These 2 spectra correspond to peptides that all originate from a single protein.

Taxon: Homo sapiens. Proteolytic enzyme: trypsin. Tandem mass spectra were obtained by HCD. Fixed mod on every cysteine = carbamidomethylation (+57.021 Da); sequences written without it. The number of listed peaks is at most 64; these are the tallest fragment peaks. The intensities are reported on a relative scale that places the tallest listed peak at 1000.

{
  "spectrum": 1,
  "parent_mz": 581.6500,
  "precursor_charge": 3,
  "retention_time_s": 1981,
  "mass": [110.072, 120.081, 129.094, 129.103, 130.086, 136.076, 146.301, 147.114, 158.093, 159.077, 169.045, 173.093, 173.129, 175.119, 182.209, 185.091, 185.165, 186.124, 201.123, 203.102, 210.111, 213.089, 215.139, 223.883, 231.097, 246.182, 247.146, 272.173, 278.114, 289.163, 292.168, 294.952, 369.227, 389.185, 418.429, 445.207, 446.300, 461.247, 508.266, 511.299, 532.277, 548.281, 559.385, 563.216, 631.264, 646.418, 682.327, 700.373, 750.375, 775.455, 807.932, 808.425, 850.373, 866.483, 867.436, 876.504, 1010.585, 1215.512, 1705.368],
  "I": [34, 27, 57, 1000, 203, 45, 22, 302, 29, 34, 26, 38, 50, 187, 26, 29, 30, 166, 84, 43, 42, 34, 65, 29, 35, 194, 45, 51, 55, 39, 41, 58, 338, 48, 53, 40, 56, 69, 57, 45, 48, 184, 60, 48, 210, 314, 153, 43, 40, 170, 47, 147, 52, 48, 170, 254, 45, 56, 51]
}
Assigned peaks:
- 147.114: y1
- 246.182: y2
- 173.129: y3++
- 446.300: y4
- 559.385: y5
- 646.418: y6
- 775.455: y7
- 876.504: y8
- 807.932: y14++
- 292.168: b2
- 682.327: b5
- 867.436: b7
- 129.103: y1-H2O
- 130.086: y1-NH3
- 215.139: y4-NH3++
- 389.185: b3-NH3
- 120.081: immonium F
- 136.076: immonium Y
Top hit: KYNFEGKTESITVVK (confident, 99%)

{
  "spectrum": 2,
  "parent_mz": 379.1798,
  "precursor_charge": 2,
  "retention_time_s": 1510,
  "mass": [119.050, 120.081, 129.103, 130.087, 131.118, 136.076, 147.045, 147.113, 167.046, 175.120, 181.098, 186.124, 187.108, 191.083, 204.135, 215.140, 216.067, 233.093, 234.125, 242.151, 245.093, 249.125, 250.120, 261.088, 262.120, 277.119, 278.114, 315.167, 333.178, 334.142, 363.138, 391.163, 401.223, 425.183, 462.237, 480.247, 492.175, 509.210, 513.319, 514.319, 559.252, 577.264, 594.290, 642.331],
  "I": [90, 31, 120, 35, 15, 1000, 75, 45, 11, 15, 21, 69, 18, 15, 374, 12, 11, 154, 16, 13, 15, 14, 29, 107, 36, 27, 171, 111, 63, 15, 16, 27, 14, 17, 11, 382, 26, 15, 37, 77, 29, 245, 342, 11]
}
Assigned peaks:
- 147.113: y1
- 204.135: y2
- 333.178: y3
- 480.247: y4
- 594.290: y5
- 278.114: b2
- 425.183: b3
- 129.103: y1-H2O
- 130.087: y1-NH3
- 186.124: y2-H2O
- 187.108: y2-NH3
- 315.167: y3-H2O
- 462.237: y4-H2O
- 577.264: y5-NH3
- 261.088: b2-NH3
- 250.120: a2
- 234.125: int NF-CO
- 249.125: int FE-CO
- 262.120: int NF
- 277.119: int FE
- 334.142: int FEG
- 391.163: int NFE
- 120.081: immonium F
- 136.076: immonium Y
Top hit: YNFEGK (confident, 99%)

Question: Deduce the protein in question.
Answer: Tectonin beta-propeller repeat-containing protein 2 (TECPR2, O15040).

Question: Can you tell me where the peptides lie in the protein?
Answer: KYNFEGKTESITVVK (69-83), YNFEGK (70-75).

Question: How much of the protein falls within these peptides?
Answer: 15 of 1411 residues covered (1%).